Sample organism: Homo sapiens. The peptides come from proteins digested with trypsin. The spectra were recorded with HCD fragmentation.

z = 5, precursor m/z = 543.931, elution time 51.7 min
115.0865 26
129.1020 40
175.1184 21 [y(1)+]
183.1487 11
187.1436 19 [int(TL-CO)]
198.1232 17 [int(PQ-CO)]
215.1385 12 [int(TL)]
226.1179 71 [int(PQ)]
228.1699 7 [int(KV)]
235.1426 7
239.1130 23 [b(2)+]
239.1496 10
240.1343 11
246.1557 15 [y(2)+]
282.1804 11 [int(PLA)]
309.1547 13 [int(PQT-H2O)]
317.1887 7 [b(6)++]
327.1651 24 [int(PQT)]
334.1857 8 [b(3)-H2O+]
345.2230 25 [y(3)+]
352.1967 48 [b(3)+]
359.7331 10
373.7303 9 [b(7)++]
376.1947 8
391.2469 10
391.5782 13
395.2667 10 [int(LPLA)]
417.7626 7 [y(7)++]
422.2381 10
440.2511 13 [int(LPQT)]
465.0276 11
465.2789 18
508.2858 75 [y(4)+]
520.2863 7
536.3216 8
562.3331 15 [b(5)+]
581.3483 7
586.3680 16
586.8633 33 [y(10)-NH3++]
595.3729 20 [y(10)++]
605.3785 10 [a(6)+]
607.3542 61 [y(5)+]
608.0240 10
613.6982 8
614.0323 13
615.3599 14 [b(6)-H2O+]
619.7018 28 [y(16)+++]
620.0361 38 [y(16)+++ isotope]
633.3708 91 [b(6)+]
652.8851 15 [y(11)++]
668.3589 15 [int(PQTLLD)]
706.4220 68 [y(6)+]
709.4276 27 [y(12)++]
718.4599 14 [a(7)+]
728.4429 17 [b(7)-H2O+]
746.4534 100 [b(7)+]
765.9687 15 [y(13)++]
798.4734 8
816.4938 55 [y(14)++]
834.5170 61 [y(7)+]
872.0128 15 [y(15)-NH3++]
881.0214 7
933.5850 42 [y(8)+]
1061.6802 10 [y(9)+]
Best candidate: THLPLALLPQTLLDQKVKVVYVAR
Reliability: almost certain
Formula: C127H215N33O32 | Matched intensity: 82% | Backbone bonds with an ion: 20 of 23 | Measured neutral mass: 2714.619 Da | Residues the ladder does not order: T1-H2, P4-L5, P9-Q10